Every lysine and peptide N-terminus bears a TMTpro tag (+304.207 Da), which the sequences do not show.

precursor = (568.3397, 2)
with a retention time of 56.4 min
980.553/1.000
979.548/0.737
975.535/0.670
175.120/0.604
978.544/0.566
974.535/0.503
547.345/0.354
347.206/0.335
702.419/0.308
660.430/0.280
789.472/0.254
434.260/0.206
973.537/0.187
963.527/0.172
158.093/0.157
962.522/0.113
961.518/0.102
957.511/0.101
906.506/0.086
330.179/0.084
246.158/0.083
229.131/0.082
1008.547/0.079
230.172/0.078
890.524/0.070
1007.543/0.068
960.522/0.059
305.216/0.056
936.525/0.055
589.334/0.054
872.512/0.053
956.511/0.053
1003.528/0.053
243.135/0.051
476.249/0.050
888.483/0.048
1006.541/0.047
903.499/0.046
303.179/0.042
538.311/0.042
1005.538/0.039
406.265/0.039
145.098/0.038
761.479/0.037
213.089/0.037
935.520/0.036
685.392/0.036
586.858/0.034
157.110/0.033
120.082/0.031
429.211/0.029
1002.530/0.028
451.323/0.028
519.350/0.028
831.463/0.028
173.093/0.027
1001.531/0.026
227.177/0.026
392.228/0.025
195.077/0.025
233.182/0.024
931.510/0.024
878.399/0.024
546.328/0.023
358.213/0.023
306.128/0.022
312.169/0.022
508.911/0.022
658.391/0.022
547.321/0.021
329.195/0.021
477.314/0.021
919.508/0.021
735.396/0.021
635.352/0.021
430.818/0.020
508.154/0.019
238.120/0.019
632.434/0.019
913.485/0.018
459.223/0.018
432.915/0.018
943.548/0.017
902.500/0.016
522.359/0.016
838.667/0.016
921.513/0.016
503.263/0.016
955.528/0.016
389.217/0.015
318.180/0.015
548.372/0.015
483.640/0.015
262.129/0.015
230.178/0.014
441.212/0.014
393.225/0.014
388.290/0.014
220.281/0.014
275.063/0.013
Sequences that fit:
1. ELLETAR (99%)
Modified residues: only the fixed ones; Formula: C43[13C]7H87N11[15N]2O16; Monoisotopic mass: 1134.6569 Da; Error: +7.0 ppm; Explained intensity: 35%; Backbone bonds with an ion: 6 of 6; Neutral mass: 1134.665 Da
Labelled peaks:
mz,ion
157.110,y1-H2O
158.093,y1-NH3
175.120,y1
229.131,y2-NH3
246.158,y2
305.216,tag ion
329.195,y3-H2O
330.179,y3-NH3
347.206,y3
406.265,a1
434.260,b1
459.223,y4-NH3
476.249,y4
519.350,a2
547.345,b2
589.334,y5
632.434,a3
660.430,b3
685.392,y6-NH3
702.419,y6
761.479,a4
789.472,b4
872.512,b5-H2O
890.524,b5
943.548,b6-H2O

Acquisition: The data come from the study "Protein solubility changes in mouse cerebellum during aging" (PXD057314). Sample species: Mus musculus. Experimental condition: run type: fraction series; material: cerebellum; fraction: 54. Enzyme used for proteolysis: trypsin. The mass spectrometer used was Orbitrap Exploris 480, with HCD as the fragmentation method.